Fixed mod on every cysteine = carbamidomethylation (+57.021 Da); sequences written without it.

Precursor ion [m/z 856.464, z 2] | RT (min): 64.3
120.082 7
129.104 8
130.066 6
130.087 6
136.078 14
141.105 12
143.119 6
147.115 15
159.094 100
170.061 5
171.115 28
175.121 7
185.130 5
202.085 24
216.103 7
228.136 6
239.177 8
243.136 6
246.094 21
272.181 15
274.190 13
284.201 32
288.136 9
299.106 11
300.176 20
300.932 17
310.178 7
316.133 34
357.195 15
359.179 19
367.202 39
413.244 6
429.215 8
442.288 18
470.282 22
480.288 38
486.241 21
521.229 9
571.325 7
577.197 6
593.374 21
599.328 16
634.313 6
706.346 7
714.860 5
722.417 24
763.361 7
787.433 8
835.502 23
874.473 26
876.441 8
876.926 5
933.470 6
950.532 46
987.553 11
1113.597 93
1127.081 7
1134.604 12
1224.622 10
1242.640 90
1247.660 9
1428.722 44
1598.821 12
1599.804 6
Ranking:
1. IGLWEYDIEILGYK | 99%
Molecular formula: C83H122N16O23; Calculated monoisotopic mass: 1710.8869 Da; Explained intensity: 75%; Bonds covered: 13 of 13; Protein: Capsular biosynthesis protein (CKN69_01935, A0A7Z8G6P2); Position in protein: 241-254; Neutral mass: 1710.913 Da; Order taken from the database: none
Annotated peaks: y1 (147.115); y2 (310.178); y3 (367.202); y4 (480.288); y5 (593.374); y6 (722.417); y7 (835.502); y8 (950.532); y9 (1113.597); y10 (1242.640); y11 (1428.722); y11^2+ (714.860); y13 (1598.821); b2 (171.115); b3 (284.201); b4 (470.282); b5 (599.328); y1-H2O (129.104); y1-NH3 (130.087); y10-H2O (1224.622); y11-NH3^2+ (706.346); a2 (143.119); a4 (442.288); int(IE) (243.136); int(LW-CO) (272.181); int(WE-CO) (288.136); int(LW) (300.176); int(WE) (316.133); int(GLW) (357.195); int(EILG) (413.244); int(LWE) (429.215); int(GLWE) (486.241); int(EYDI) (521.229); imm Y (136.078); imm W (159.094)

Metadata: Experimental condition: material: bacterial cells; medium: meat simulation medium; time: exponential growth phase. Digested with trypsin. Precursors were fragmented using HCD; instrument: Q Exactive HF-X.